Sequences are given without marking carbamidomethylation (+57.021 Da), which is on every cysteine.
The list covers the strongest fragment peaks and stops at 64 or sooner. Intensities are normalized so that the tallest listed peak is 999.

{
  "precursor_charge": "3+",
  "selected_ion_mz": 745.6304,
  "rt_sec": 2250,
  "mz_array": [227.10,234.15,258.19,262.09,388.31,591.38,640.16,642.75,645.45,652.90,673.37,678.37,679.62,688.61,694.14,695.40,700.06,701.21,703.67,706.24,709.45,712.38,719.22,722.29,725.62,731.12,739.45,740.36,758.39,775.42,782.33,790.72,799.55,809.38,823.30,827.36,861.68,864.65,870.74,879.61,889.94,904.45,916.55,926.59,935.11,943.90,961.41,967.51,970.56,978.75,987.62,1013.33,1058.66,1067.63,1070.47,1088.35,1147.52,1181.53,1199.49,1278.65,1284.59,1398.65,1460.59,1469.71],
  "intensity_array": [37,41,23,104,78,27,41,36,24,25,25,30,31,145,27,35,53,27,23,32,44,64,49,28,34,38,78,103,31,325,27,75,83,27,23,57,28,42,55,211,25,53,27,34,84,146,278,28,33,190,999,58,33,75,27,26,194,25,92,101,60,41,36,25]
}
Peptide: TCSECQANHWGEPSQQCR (0.99)
Modified residues: only the fixed ones
Calculated monoisotopic mass: 2233.8688 Da
Precursor mass error: +0.3 ppm
Explained intensity: 65%
Source protein: Laminin subunit beta-2 (LAMB2, A0A6J0TR89)
Protein positions: 1104-1121
Protein's organism: Pogona vitticeps
Order not fixed by the main ion series: Q15-R18
Peak assignments: 234.15: a2, 262.09: b2, 388.31: y6 2+, 591.38: y4, 642.75: y10 2+, 678.37: y5, 700.06: y11 2+, 758.39: y6-NH3, 775.42: y6, 799.55: y13 2+, 879.61: y14 2+, 904.45: y7, 935.11: y15-H2O 2+, 943.90: y15 2+, 961.41: y8, 978.75: y16-H2O 2+ or y16-NH3 2+, 987.62: y16 2+, 1067.63: y17 2+, 1070.47: b9-H2O, 1088.35: b9, 1147.52: y9, 1284.59: y10, 1398.65: y11, 1460.59: b12, 1469.71: y12

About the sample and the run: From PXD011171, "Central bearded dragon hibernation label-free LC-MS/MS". The sample was prepared from Pogona vitticeps. Protease for the digest: trypsin. The measurements were made on Orbitrap Fusion Lumos. Fragment m/z values are accurate only to about 0.5.